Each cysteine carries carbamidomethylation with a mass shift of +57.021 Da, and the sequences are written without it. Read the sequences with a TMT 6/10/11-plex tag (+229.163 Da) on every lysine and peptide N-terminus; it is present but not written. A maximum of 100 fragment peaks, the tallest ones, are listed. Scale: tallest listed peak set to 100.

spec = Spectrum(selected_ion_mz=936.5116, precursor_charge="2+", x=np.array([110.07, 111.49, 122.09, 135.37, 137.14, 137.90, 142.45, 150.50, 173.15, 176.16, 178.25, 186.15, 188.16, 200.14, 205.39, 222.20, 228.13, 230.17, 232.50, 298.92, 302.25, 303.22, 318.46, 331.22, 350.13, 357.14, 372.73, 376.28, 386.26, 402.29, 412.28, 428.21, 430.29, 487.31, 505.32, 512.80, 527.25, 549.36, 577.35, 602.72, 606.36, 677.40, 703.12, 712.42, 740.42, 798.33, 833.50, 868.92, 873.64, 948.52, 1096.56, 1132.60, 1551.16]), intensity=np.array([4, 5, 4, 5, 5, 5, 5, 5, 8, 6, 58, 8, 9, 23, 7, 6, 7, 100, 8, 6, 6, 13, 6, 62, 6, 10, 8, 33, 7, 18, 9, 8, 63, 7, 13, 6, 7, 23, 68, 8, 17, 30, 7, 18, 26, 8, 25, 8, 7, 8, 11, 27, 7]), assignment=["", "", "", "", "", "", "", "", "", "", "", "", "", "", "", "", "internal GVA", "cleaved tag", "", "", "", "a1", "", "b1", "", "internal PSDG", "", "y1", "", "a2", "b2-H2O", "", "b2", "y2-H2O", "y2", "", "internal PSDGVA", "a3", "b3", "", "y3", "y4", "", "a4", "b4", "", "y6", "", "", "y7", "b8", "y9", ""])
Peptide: TVFYPSDGVATEK, near certain
Molecular formula: C80[13C]8H136N16[15N]2O26; Theoretical neutral mass: 1871.0082 Da; Precursor mass error: +0.2 ppm; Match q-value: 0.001; Protein: Transketolase (TKT, P29401); Neutral mass: 1871.009 Da; Specificity: one end was not made by the enzyme

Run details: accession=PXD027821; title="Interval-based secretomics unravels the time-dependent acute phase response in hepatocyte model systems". The biological source of the sample is Homo sapiens. Digested with trypsin. Acquisition was done on Q Exactive.